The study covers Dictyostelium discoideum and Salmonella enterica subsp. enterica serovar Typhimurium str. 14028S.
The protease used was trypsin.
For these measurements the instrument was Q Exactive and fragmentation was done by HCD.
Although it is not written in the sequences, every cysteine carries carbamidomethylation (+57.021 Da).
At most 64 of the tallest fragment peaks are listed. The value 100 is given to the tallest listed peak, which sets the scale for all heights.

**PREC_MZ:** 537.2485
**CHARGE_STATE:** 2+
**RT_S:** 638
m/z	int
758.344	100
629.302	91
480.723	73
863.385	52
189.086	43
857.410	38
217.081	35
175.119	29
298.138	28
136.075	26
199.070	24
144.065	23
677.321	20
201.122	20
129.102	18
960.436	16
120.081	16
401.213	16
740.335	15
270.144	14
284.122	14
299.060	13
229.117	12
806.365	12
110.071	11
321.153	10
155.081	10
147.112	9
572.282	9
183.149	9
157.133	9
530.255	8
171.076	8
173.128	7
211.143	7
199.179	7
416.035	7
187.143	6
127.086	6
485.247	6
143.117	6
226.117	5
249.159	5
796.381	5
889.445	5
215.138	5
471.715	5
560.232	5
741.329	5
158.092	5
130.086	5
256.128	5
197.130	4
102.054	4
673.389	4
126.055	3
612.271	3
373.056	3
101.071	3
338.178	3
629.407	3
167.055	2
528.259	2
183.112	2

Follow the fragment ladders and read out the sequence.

The precursor's neutral mass is 1072.482 Da, given m/z 537.2485 and charge 2+.

We read the y series from the C-terminus, starting from water plus a proton (19.018):
y1 175.119: +156.101 = R
y2 338.178: +163.059 = Y
y3 485.247: +147.069 = F
y4 572.282: +87.035 = S
y5 629.302: +57.020 = G
y6 758.344: +129.042 = E
y7 857.410: +99.066 = V
From the last y ion up to MH+: 216.08 = a mass that would fit D + T, or E + S

From these steps alone: [216.08]VEGSFYR.

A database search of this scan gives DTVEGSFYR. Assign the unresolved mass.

216.08 Da is DT, whose residues add up to 216.075.
Its calculated mass is 1072.483 Da, and the precursor gives 1072.482.

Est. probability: 0.99
Fragment assignments: immonium E (102.054), immonium F (120.081), immonium Y (136.075), y1-NH3 (158.092), int(TV-CO) (173.128), y1 (175.119), int(TV-H2O) (183.112), a2 (189.086), b2-H2O (199.070), int(TV) (201.122), b2 (217.081), int(VE) (229.117), b3-H2O (298.138), y2-NH3 (321.153), y2 (338.178), y3 (485.247), y4 (572.282), y5-NH3 (612.271), y5 (629.302), y6-H2O (740.335), y6 (758.344), y7 (857.410)